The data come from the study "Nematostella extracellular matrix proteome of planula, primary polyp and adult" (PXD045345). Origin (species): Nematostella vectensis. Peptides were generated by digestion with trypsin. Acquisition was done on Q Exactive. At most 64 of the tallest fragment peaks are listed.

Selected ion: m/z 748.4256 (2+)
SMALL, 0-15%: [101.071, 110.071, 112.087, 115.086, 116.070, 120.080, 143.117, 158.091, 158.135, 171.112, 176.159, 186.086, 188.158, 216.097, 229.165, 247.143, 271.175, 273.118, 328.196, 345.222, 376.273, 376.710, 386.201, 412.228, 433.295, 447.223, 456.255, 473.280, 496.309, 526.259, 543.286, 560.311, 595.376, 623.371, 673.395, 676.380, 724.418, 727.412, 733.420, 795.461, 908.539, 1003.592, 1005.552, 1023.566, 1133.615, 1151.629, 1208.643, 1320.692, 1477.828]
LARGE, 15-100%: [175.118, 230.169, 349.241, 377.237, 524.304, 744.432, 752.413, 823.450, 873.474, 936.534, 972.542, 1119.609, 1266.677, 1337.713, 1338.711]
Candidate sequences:
  [+229.1629]-FFVEALSQGLR (99%)
Elemental formula: C67[13C]4H111N16[15N]O18
Matched intensity: 69%
Cleavages seen: 10 of 10
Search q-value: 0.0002
Fragment annotation: 230.169 [cleaved tag], 1119.609 [y10], 823.450 [b5], 377.237 [b1], 175.118 [y1], 752.413 [b4], 524.304 [b2], 744.432 [y7], 349.241 [a1], 972.542 [y9], 873.474 [y8], 936.534 [b6], 623.371 [b3], 1208.643 [b9], 158.091 [y1-NH3], 1023.566 [b7], 496.309 [a2], 560.311 [y5], 328.196 [y3-NH3], 271.175 [y2-NH3], 1005.552 [b7-H2O], 101.071 [immonium Q], 673.395 [y6], 216.097 [SQ internal], 273.118 [SQG internal], 120.080 [immonium F], 345.222 [y3], 595.376 [a3], 112.087 [immonium R-NH3], 724.418 [a4], 543.286 [y5-NH3], 171.112 [GL internal], 143.117 [GL-CO internal], 1133.615 [b8-H2O], 727.412 [y7-NH3], 473.280 [y4], 1151.629 [b8], 908.539 [a6], 386.201 [LSQG internal], 447.223 [FVEA internal], 456.255 [y4-NH3], 186.086 [QG internal], 247.143 [FV internal]